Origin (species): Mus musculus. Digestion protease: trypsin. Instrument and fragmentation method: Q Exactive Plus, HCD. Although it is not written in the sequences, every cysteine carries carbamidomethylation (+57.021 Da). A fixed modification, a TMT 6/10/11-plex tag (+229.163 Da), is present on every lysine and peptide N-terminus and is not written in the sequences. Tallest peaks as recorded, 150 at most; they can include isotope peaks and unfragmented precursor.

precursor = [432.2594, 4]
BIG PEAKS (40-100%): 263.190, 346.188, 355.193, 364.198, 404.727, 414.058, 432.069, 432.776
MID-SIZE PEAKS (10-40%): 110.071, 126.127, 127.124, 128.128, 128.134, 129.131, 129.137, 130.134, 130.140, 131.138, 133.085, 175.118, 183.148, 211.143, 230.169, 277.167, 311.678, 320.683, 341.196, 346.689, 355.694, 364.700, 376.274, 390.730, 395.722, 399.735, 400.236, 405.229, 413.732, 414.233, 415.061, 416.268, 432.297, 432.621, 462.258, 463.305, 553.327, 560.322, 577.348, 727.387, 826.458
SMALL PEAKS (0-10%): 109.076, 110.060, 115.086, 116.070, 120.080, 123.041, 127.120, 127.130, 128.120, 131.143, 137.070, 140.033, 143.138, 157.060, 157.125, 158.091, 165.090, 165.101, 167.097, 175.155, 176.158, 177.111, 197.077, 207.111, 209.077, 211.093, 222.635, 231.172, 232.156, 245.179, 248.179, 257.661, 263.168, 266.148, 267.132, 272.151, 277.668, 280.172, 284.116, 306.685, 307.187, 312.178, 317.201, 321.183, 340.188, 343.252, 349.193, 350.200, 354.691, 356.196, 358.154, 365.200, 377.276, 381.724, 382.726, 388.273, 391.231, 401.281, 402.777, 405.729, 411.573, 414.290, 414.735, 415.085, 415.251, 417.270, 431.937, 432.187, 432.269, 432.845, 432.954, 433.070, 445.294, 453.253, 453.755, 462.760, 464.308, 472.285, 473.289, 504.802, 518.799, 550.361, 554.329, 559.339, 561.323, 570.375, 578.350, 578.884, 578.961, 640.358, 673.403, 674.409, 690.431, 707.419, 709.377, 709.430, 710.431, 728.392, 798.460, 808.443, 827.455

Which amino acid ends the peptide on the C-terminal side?
Lysine, symbol K.

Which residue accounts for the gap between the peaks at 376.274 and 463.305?
It works out to 87.031, which fits serine (S) (residue mass 87.032).

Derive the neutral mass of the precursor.
Result 1725.008 Da; calc: (m/z − 1.00728) × 4.

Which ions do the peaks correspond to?
376.274	y1 +K
463.305	y2 +S
232.156	y2^2
577.348	y3 +N
690.431	y4 +L
317.201	b1 +S
416.268	b2 +V
553.327	b3 +H
277.167	b3^2
640.358	b4 +S
320.683	b4^2
727.387	b5 +S
364.198	b5^2
826.458	b6 +V
413.732	b6^2
462.258	b7^2 +P
518.799	b8^2 +L
445.294	y2-H2O
559.339	y3-H2O
560.322	y3-NH3
280.172	y3-H2O^2
673.403	y4-NH3
311.678	b4-H2O^2
709.377	b5-H2O
355.193	b5-H2O^2
808.443	b6-H2O
404.727	b6-H2O^2
453.253	b7-H2O^2
388.273	a2
798.460	a6
183.148	int PL-CO
211.143	int PL
110.071	imm. H
230.169	whole tag
126.127	reporter
127.120	reporter
127.124	reporter
127.130	reporter
128.128	reporter
128.134	reporter
129.131	reporter
129.137	reporter
130.134	reporter
130.140	reporter
131.138	reporter
131.143	reporter
231.172	whole tag+i
277.668	b3^2+i
312.178	b4-H2O^2+i
321.183	b4^2+i
355.694	b5-H2O^2+i
356.196	b5-H2O^2+2i
364.700	b5^2+i
365.200	b5^2+2i
377.276	y1+i
405.229	b6-H2O^2+i
405.729	b6-H2O^2+2i
414.233	b6^2+i
414.735	b6^2+2i
417.270	b2+i
453.755	b7-H2O^2+i
462.760	b7^2+i
464.308	y2+i
554.329	b3+i
561.323	y3-NH3+i
578.350	y3+i
674.409	y4-NH3+i
728.392	b5+i
827.455	b6+i

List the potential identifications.
SVHSSVPLLNSK
Conf.: secure, 99%
Not ruled out: n/a

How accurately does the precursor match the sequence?
The m/z calculates to 432.2620, so the error is -6.1 ppm.

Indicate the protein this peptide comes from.
Acetyl-CoA carboxylase 1 (Acaca, Q5SWU9), residues 1904 to 1915.

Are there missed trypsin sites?
There are none.

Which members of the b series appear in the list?
b1, b2, b3, b4, b5, b6, b7 and b8.